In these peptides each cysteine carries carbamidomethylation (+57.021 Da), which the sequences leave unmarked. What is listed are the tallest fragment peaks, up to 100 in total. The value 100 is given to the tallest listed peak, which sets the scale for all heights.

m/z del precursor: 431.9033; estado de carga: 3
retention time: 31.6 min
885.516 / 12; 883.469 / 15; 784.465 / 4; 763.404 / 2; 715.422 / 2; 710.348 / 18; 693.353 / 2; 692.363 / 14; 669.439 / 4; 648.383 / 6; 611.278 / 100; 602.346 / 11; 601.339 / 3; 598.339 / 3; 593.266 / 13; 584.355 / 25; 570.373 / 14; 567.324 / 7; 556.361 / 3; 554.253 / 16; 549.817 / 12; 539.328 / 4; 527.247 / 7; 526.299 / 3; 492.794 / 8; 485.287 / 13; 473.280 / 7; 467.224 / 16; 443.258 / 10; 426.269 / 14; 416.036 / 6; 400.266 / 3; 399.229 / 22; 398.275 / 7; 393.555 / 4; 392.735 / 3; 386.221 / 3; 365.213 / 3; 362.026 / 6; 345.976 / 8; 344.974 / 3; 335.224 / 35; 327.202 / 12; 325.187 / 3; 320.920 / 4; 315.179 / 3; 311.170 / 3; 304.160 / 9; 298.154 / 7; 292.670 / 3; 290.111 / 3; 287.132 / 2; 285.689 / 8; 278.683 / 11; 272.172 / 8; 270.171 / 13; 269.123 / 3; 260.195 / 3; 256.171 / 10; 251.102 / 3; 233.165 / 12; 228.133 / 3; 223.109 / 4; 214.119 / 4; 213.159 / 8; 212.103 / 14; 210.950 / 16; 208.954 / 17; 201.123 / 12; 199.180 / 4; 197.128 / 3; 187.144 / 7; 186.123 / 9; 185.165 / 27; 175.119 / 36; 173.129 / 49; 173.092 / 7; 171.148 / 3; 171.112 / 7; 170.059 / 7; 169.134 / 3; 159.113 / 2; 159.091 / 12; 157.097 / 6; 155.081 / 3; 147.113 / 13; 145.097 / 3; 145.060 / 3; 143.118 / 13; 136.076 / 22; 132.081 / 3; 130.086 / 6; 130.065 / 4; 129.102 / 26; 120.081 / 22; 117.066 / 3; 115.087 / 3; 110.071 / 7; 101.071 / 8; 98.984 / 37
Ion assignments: 175.119: y(1), 304.160: y(2), 467.224: y(3), 554.253: y(4), 611.278: y(5), 710.348: y(6), 315.179: b(2), 386.221: b(3), 485.287: b(4), 584.355: b(5), 287.132: y(2)-NH3, 593.266: y(5)-H2O, 298.154: b(2)-NH3, 567.324: b(5)-NH3, 556.361: a(5), 398.275: internal KAVV, 136.076: imm Y, 159.091: imm W
First choice: WKAVVVGSYER
Chance of being right: 99%
Mods: none; Calculated monoisotopic mass: 1292.6877 Da; Mass error: +0.3 ppm; Backbone bonds with an ion: 9 of 10; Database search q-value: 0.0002; Precursor neutral mass: 1292.688 Da; Order taken from the database: W1-K2

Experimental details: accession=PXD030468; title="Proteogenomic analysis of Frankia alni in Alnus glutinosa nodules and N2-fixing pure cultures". Sample: Frankia alni. Proteogenomic comparison of the nitrogen-fixing actinobacterium Frankia alni in symbiosis (Alnus glutinosa root nodules, 21 days after inoculation) with nitrogen-replete pure cultures grown on propionate and ammonium. Proteins were quantified by spectral counting to find those more or less abundant in nodules. Recorded for this sample: strain: ACN14a. Proteins were cut into peptides with trypsin. Acquisition instrument: Q Exactive HF.